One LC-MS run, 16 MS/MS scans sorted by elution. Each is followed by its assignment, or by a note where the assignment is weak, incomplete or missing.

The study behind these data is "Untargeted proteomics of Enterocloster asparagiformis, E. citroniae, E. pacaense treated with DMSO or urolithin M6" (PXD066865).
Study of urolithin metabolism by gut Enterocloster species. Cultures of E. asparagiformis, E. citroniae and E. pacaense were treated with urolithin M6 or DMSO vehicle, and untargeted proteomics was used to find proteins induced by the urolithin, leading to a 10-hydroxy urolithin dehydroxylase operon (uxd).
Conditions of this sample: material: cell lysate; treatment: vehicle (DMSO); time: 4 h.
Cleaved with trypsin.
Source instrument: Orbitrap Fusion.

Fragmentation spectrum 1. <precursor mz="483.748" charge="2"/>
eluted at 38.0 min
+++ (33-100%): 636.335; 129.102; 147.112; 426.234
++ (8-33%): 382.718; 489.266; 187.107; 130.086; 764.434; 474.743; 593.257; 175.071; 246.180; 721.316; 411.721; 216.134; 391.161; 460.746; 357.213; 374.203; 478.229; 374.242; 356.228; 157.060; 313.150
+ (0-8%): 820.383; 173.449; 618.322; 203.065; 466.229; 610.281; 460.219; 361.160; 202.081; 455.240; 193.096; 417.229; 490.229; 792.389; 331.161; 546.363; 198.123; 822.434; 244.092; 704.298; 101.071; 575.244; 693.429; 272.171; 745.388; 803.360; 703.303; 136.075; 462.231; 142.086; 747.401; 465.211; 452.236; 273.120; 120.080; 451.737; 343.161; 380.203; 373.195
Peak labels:
mz,ion
147.112,y1
246.180,y2
374.242,y3
489.266,y4
636.335,y5
822.434,y6
411.721,y6^2+
455.240,y7^2+
331.161,b3
478.229,b4
593.257,b5
721.316,b6
361.160,b6^2+
820.383,b7
129.102,y1-H2O
130.086,y1-NH3
356.228,y3-H2O
357.213,y3-NH3
618.322,y5-H2O
313.150,b3-H2O
460.219,b4-H2O
575.244,b5-H2O
703.303,b6-H2O
803.360,b7-NH3
792.389,a7
474.743,prec-H2O^2+
244.092,int. DQ
343.161,int. DQV
391.161,int. FDQ
490.229,int. FDQV
101.071,Q immonium
120.080,F immonium
Best hit: GSK[Carboxymethyl]FDQVK, possible
Precursor neutral mass: 965.481 Da

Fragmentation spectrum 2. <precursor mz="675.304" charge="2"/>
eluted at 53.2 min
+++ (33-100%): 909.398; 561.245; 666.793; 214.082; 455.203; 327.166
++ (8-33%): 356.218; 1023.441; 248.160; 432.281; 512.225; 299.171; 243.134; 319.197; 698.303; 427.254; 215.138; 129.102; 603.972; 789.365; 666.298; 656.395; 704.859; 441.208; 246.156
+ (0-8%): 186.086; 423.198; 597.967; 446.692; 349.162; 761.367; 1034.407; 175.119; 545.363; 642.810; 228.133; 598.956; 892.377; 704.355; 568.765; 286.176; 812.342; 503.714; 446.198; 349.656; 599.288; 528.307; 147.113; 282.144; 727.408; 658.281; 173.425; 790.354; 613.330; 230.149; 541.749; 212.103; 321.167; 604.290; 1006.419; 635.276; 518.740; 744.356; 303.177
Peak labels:
mz,ion
175.119,y1
303.177,y2
561.245,y4
698.303,y5
349.656,y5^2+
812.342,y6
909.398,y7
455.203,y7^2+
1023.441,y8
512.225,y8^2+
568.765,y9^2+
604.290,y10^2+
214.082,b2
327.166,b3
441.208,b4
789.365,b7
892.377,y7-NH3
446.692,y7-NH3^2+
1006.419,y8-NH3
503.714,y8-NH3^2+
423.198,b4-H2O
635.276,b6-NH3
186.086,a2
299.171,a3
761.367,a7
666.298,prec-H2O^2+
666.793,prec-NH3^2+
212.103,int. NP
228.133,int. LN
349.162,int. PNH
Best hit: [+27.9949]-NALNPNHPC[+58.0055]QR, possible
Precursor neutral mass: 1348.593 Da

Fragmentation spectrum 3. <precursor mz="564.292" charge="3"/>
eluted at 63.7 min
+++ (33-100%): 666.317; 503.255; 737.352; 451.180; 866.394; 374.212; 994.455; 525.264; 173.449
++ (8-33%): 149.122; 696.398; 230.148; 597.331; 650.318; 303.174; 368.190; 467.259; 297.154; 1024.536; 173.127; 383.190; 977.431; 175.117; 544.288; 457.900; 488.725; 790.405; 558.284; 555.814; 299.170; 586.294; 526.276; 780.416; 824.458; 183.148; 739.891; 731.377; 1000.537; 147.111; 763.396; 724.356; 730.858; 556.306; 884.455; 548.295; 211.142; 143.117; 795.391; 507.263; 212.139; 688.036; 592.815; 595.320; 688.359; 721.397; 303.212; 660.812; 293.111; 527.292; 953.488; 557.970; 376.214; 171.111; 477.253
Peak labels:
mz,ion
175.117,y1
303.174,y3
374.212,y4
503.255,y5
666.317,y6
737.352,y7
866.394,y8
994.455,y9
730.858,y14^2+
230.148,b2
597.331,b6
299.170,b6^2+
696.398,b7
824.458,b8
953.488,b9
477.253,b9^2+
1024.536,b10
977.431,y9-NH3
488.725,y9-H2O^2+
212.139,b2-H2O
650.318,b12-NH3^2+
558.284,prec-NH3^3+
143.117,int. AV-CO
171.111,int. AV
293.111,int. YE
297.154,int. PAQ
368.190,int. PAQA
467.259,int. PAQAV
595.320,int. PAQAVQ
Best hit: TKPAQAVQEAYEAGAR isolated at M+1, confident
Precursor neutral mass: 1689.854 Da (M+1 peak)

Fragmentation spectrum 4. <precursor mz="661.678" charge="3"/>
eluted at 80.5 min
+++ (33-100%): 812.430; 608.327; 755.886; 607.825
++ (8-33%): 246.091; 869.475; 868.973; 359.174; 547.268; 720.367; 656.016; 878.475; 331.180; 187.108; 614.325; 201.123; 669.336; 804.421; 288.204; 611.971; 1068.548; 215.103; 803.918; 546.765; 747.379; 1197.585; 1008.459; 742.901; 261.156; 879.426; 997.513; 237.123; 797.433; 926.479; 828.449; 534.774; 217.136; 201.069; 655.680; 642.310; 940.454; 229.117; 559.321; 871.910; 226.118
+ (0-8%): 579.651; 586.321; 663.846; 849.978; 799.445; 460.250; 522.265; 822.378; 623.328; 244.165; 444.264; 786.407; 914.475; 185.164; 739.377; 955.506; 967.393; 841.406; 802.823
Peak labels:
mz,ion
261.156,y2
522.265,y4
669.336,y5
797.433,y6
926.479,y7
997.513,y8
1068.548,y9
534.774,y9^2+
1197.585,y10
720.367,y12^2+
755.886,y13^2+
812.430,y14^2+
868.973,y15^2+
579.651,y15^3+
623.328,y16^3+
246.091,b3
359.174,b4
914.475,b9
747.379,y13-NH3^2+
803.918,y14-NH3^2+
331.180,a4
804.421,y14-NH3^2+ isotope
869.475,y15^2+ isotope
Best hit: GGMILANKEAAEKFNFNK isolated at M+1, confident
Precursor neutral mass: 1982.012 Da (M+1 peak)

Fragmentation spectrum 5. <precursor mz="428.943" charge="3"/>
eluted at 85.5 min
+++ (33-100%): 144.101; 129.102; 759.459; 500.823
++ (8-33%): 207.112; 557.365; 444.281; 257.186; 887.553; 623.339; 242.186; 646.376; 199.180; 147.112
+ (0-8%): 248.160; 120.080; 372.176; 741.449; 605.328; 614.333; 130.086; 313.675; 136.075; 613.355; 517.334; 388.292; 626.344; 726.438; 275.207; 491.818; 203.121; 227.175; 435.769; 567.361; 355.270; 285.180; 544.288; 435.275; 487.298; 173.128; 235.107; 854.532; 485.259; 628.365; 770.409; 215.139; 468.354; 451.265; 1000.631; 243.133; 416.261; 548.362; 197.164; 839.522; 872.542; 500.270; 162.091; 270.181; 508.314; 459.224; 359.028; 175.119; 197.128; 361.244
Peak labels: nothing assigned
Best hit: no peptide assigned
Precursor neutral mass: 1283.807 Da

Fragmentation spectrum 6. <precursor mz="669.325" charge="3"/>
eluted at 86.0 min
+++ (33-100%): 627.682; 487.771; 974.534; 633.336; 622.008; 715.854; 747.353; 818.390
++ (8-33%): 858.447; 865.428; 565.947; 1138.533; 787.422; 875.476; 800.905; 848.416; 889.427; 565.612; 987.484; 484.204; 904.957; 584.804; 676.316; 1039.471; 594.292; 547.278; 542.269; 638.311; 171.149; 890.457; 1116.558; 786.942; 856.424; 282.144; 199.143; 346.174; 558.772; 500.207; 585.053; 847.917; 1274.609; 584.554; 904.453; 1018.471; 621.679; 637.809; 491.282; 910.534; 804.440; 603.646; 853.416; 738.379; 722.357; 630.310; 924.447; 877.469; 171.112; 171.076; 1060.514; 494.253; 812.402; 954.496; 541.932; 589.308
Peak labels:
mz,ion
547.278,y5
676.316,y6
747.353,y7
818.390,y8
889.427,y9
1018.471,y10
633.336,b5
787.422,b7
858.447,b8
987.484,b9
494.253,b9^2+
558.772,b10^2+
594.292,b11^2+
484.204,int. PGAEE
Best hit: ARYELPGAEEAAAEAEEAK isolated at M+1, confident
Precursor neutral mass: 2004.953 Da (M+1 peak)

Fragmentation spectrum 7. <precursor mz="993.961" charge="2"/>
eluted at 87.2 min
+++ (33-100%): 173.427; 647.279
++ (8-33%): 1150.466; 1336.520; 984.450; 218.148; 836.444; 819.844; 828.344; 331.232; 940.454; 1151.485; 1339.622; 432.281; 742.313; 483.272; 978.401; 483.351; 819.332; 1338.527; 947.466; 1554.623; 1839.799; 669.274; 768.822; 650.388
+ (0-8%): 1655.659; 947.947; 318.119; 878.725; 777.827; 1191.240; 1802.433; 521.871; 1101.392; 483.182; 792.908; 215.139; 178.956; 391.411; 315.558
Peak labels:
mz,ion
218.148,y2
331.232,y3
432.281,y4
650.388,y6
836.444,y8
1339.622,y13
318.119,b2
647.279,b5
978.401,b8
1150.466,b10
1336.520,b12
742.313,b13^2+
1554.623,b14
777.827,b14^2+
1655.659,b15
828.344,b15^2+
1839.799,b17
768.822,b14-H2O^2+
819.332,b15-H2O^2+
819.844,b15-NH3^2+
984.450,prec-H2O^2+
215.139,int. IT
Best hit: C[+58.0055]RITDTETGDGEFATLAK isolated at M+1, probable
Precursor neutral mass: 1985.907 Da (M+1 peak)

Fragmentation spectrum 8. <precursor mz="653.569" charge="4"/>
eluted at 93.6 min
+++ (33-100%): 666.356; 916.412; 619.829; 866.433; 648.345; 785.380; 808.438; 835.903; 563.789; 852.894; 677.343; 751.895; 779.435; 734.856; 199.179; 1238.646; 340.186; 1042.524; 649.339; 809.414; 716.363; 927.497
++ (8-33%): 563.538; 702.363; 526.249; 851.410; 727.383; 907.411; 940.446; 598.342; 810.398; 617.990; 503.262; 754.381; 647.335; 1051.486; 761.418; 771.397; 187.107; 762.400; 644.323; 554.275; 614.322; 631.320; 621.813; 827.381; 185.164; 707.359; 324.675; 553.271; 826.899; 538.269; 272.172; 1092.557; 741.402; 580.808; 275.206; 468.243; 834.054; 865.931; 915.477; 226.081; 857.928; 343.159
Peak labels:
mz,ion
275.206,y2
598.342,y4
727.383,y5
927.497,y7
1042.524,y8
1238.646,y10
619.829,y10^2+
677.343,y11^2+
734.856,y12^2+
785.380,y13^2+
835.903,y14^2+
916.412,y15^2+
553.271,b5
666.356,b6
779.435,b7
940.446,b8
826.899,y14-H2O^2+
827.381,y14-NH3^2+
907.411,y15-H2O^2+
648.345,b6-H2O
649.339,b6-NH3
324.675,b6-H2O^2+
761.418,b7-H2O
762.400,b7-NH3
554.275,b5 isotope
Best hit: QSHVTLIC[+58.0055]TTDDPVDSLEWHKK isolated at M+1, probable
Precursor neutral mass: 2610.247 Da (M+1 peak)

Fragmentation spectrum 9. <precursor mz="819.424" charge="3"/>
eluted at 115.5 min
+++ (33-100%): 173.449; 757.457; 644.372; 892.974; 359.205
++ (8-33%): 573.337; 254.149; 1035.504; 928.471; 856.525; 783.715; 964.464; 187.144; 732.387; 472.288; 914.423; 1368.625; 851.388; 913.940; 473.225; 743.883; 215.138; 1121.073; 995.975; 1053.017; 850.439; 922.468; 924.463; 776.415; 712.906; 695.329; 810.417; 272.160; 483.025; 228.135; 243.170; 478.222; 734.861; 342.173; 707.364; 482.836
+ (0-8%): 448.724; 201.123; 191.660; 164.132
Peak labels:
mz,ion
359.205,y3
472.288,y4
573.337,y5
644.372,y6
757.457,y7
856.525,y8
810.417,y15^2+
1035.504,y19^2+
272.160,b3
342.173,y3-NH3
228.135,y4-NH3^2+
254.149,b3-H2O
Best hit: ASIIEGTYYDQAGTQVIATIPSR isolated at M+2, probable
Precursor neutral mass: 2455.250 Da (M+2 peak)

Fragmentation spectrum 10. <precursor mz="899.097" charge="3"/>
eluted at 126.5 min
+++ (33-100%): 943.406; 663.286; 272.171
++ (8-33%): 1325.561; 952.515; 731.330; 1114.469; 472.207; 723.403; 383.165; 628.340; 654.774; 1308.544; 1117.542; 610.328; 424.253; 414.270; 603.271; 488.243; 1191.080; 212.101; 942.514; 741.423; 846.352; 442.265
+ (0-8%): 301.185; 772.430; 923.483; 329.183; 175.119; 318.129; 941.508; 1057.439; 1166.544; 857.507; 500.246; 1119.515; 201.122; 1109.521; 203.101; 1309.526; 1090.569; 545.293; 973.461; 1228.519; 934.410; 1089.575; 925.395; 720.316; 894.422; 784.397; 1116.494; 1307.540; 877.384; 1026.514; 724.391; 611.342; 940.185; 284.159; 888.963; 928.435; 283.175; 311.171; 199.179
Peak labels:
mz,ion
175.119,y1
272.171,y2
488.243,y4
603.271,y5
731.330,y6
846.352,y7
943.406,y8
472.207,y8^2+
1057.439,y9
1114.469,y10
1228.519,y11
1325.561,y12
663.286,y12^2+
720.316,y13^2+
877.384,y16^2+
329.183,b4
442.265,b5
628.340,b6
741.423,b7
941.508,b9
925.395,y8-H2O
1307.540,y12-H2O
1308.544,y12-NH3
654.774,y12-NH3^2+
311.171,b4-H2O
424.253,b5-H2O
610.328,b6-H2O
723.403,b7-H2O
923.483,b9-H2O
301.185,a4
414.270,a5
212.101,int. NP
383.165,int. NPNG
500.246,int. WIEA
942.514,b9 isotope
Best hit: GTGLLWIEAINSNPNGNPDQDSEPR isolated at M+1, confident
Precursor neutral mass: 2694.269 Da (M+1 peak)

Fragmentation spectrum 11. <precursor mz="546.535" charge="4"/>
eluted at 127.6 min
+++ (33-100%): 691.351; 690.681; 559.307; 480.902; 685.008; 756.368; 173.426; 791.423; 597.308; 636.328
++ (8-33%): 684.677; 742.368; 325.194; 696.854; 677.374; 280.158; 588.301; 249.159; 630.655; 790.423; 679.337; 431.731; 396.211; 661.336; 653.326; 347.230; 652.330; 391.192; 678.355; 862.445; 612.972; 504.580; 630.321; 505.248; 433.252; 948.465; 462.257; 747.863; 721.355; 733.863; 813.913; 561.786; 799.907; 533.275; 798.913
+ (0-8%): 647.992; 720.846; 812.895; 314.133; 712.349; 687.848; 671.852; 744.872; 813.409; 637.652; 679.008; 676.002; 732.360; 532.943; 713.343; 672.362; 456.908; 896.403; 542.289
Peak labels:
mz,ion
347.230,y3
462.257,y4
559.307,y5
280.158,y5^2+
896.403,y8
505.248,y9^2+
561.786,y10^2+
597.308,y11^2+
661.336,y12^2+
696.854,y13^2+
636.328,y17^3+
690.681,y18^3+
433.252,b3
677.374,b5
791.423,b6
396.211,b6^2+
862.445,b7
431.731,b7^2+
720.846,b12^2+
756.368,b13^2+
588.301,y11-H2O^2+
652.330,y12-H2O^2+
687.848,y13-H2O^2+
744.872,y14-H2O^2+
747.863,b13-NH3^2+
249.159,a2
314.133,int. PDT
Best hit: LYRPFNAQALIDAIPDTVK, carrying a calcium ion in place of two protons (+37.947 Da) at an undetermined site, probable
Precursor neutral mass: 2182.111 Da

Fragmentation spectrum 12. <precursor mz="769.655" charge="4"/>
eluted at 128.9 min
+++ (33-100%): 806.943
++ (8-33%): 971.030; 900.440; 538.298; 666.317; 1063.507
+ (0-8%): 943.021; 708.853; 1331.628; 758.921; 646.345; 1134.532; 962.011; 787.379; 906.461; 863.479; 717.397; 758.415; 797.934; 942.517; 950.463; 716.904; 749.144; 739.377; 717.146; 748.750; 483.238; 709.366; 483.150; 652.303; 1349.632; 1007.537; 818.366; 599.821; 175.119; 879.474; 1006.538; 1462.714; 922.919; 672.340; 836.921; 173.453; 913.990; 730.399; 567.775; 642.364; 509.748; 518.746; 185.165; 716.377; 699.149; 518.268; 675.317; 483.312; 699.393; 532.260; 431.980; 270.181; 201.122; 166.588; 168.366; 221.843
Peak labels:
mz,ion
175.119,y1
599.821,y10^2+
758.415,y13^2+
806.943,y14^2+
538.298,y14^3+
863.479,y15^2+
942.517,y17^2+
971.030,y18^2+
1006.538,y19^2+
900.440,b8
1063.507,b9
532.260,b9^2+
1134.532,b10
567.775,b10^2+
1349.632,b13
675.317,b13^2+
1462.714,b14
797.934,y14-H2O^2+
962.011,y18-H2O^2+
1331.628,b13-H2O
666.317,b13-H2O^2+
201.122,a2
758.921,y13^2+ isotope
943.021,y17^2+ isotope
Best hit: LDVRTEGEYAGGTIPGFINIPLDSLRDR isolated at M+1, probable
Precursor neutral mass: 3074.591 Da (M+1 peak)

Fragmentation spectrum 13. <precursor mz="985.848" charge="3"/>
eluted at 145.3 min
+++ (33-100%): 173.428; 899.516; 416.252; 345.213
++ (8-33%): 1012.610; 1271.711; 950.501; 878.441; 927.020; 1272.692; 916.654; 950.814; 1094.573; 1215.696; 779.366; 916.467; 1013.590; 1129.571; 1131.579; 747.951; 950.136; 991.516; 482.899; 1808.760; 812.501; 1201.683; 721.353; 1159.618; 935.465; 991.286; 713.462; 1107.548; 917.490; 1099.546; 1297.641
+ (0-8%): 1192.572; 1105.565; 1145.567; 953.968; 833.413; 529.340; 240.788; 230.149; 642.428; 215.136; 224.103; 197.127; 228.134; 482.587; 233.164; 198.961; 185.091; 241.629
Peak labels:
mz,ion
345.213,y3
416.252,y4
529.340,y5
642.428,y6
713.462,y7
899.516,y9
1012.610,y10
1271.711,y13
721.353,b12^2+
230.149,y2-H2O
1297.641,y24-NH3^2+
228.134,b4-NH3^2+
1131.579,b10-H2O
833.413,b14-H2O^2+
215.136,a2
Best hit: ELTKEGLNTYYEELGTTLGEALIAPTK isolated at M+1, probable
Precursor neutral mass: 2954.522 Da (M+1 peak)

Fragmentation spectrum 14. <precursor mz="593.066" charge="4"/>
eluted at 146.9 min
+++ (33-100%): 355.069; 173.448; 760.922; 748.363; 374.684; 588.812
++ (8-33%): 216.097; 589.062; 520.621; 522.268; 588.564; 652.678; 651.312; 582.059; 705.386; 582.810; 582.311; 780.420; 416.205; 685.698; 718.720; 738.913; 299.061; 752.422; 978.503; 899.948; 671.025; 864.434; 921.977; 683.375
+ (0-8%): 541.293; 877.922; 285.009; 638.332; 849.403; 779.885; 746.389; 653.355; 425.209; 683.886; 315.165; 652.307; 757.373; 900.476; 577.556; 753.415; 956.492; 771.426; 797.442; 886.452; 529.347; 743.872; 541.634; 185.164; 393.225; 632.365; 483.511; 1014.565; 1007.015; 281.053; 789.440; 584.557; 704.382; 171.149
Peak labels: nothing assigned
Best hit: unidentified
Precursor neutral mass: 2368.235 Da

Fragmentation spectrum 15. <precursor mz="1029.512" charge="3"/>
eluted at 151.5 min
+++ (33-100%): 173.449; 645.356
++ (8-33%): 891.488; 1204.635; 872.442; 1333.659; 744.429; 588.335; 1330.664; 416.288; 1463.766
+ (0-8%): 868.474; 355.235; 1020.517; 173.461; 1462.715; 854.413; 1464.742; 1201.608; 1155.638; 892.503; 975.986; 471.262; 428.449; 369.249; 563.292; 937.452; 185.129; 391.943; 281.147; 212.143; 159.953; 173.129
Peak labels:
mz,ion
416.288,y4
588.335,y6
645.356,y7
744.429,y8
891.488,y9
1204.635,y12
1333.659,y13
185.129,b2
369.249,b4
868.474,b9
1330.664,b13
355.235,int. ALAV
Best hit: IALAVDN[Deamidated]GILGYEMYQEGQQFVGGDGIVK isolated at M+1, probable
Precursor neutral mass: 3085.514 Da (M+1 peak)

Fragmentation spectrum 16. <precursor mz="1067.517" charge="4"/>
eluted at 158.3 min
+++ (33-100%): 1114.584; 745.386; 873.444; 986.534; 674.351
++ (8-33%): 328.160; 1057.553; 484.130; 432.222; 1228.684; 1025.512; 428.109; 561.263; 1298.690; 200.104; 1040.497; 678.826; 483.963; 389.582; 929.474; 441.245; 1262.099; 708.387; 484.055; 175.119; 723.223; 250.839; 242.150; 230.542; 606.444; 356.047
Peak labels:
mz,ion
175.119,y1
432.222,y4
561.263,y5
674.351,y6
745.386,y7
873.444,y8
986.534,y9
1057.553,y10
1114.584,y11
1298.690,y13
200.104,b2
328.160,b3
441.245,b4
242.150,int. QI
Best hit: AQQIAQDALNQYGDKIEVIFC[+58.0055]NNDAM[+15.9949]ALGALQAIEAADR isolated at M+1, probable
Precursor neutral mass: 4266.039 Da (M+1 peak)